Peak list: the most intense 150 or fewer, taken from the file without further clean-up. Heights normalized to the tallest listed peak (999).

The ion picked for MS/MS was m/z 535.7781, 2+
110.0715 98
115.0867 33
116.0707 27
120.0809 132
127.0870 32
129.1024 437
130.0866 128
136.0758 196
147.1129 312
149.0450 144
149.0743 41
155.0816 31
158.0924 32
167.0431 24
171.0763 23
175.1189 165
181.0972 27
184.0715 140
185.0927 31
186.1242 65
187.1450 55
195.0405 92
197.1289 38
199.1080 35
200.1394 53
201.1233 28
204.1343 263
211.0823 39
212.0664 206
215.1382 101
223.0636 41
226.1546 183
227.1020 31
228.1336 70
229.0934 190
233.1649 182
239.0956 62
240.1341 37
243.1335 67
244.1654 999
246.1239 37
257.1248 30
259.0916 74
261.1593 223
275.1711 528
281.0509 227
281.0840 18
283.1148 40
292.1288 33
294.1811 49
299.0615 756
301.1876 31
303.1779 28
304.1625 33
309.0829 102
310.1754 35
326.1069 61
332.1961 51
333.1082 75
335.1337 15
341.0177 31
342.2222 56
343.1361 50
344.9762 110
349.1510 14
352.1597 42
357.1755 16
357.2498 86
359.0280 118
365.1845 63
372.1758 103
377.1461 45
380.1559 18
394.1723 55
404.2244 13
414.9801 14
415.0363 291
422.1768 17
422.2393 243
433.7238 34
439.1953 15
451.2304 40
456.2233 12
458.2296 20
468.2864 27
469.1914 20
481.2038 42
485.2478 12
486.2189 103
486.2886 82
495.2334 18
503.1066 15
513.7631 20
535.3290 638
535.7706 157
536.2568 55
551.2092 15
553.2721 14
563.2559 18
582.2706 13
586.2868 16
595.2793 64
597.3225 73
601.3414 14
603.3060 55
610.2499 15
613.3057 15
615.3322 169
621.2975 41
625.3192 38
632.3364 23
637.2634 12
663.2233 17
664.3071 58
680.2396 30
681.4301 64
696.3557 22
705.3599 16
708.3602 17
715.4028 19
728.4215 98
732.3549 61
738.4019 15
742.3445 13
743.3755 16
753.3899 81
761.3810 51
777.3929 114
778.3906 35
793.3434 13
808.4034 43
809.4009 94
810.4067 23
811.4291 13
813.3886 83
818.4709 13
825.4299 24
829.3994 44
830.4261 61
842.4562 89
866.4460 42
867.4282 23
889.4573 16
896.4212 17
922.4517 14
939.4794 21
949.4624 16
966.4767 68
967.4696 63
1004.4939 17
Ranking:
  NNNLEEIPK 0.99
Monoisotopic mass: 1069.5404 Da
Precursor error: +1.2 ppm
Intensity explained: 29%
Bonds covered: 7 of 8
Precursor neutral mass: 1069.542 Da
Assigned peaks: y2 244.1654, y1-H2O 129.1024, y1 147.1129, b2-NH3 212.0664, b2 229.0934, y2-H2O 226.1546, y5 615.3322, y1-NH3 130.0866, internal LEE 372.1758, internal NLEE 486.2189, y6 728.4215, y7 842.4562, y3 357.2498, y4 486.2886, y5-H2O 597.3225, b3-NH3 326.1069, b3 343.1361, b2-H2O 211.0823, y4-H2O 468.2864, y7-NH3 825.4299, y8-NH3 939.4794, internal NLE 357.1755, b4-NH3 439.1953, b4 456.2233

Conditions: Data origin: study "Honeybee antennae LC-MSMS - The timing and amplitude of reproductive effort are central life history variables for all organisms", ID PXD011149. Organism: Apis mellifera. Digestion: trypsin. Instrument for these spectra: Q Exactive.